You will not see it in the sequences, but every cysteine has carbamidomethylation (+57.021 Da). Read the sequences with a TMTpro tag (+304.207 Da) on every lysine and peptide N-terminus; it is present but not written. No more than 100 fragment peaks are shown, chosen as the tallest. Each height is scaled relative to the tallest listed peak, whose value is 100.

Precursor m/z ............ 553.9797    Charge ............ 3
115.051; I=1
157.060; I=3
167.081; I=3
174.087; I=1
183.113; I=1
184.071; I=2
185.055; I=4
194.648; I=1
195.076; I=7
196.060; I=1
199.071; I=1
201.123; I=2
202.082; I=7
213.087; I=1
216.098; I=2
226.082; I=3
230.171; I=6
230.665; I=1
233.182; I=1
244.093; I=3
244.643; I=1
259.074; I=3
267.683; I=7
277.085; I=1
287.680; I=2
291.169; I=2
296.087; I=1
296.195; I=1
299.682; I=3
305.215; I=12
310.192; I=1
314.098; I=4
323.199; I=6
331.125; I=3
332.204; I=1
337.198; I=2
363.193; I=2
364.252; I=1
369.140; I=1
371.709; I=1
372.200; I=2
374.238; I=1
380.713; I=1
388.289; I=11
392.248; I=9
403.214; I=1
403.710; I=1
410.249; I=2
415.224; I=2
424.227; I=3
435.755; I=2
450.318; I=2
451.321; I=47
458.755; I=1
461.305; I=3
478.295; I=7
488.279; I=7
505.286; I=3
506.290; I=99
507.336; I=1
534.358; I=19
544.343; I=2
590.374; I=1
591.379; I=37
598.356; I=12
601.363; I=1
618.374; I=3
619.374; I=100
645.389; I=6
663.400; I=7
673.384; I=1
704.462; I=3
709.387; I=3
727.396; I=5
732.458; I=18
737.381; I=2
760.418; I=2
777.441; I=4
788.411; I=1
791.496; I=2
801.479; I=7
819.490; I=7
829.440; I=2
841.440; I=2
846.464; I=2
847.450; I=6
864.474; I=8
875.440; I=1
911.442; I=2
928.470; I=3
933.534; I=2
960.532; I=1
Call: SNILSNEM(+15.99)K
Assignment confidence: 99%
Matched intensity: 79%
Cleavages seen: 8 of 8
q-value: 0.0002
From protein: Structural maintenance of chromosomes protein 4 (SMC4, Q9NTJ3)
Precursor neutral mass: 1658.917 Da
Ions assigned: [(451.321, "y1"), (598.356, "y2"), (299.682, "y2^2"), (727.396, "y3"), (841.440, "y4"), (928.470, "y5"), (392.248, "b1"), (506.290, "b2"), (619.374, "b3"), (732.458, "b4"), (819.490, "b5"), (933.534, "b6"), (534.358, "y2-64"), (267.683, "y2-64^2"), (291.169, "y2-17^2"), (663.400, "y3-64"), (709.387, "y3-18"), (777.441, "y4-64"), (864.474, "y5-64"), (911.442, "y5-17"), (488.279, "b2-18"), (601.363, "b3-18"), (801.479, "b5-18"), (364.252, "a1"), (478.295, "a2"), (591.379, "a3"), (704.462, "a4"), (791.496, "a5"), (174.087, "internal SN-28"), (183.113, "internal LS-18"), (184.071, "internal SN-18"), (201.123, "internal LS"), (202.082, "internal SN"), (216.098, "internal NE-28"), (226.082, "internal NE-18"), (244.093, "internal NE"), (259.074, "internal EM(+15.99)-18"), (277.085, "internal EM(+15.99)"), (331.125, "internal SNE"), (305.215, "cleaved tag")]

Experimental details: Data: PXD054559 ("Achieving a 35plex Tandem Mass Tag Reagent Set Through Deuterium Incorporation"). The sample was taken from Homo sapiens. The sample: material: cells. Protease: trypsin. The method of fragmentation was HCD.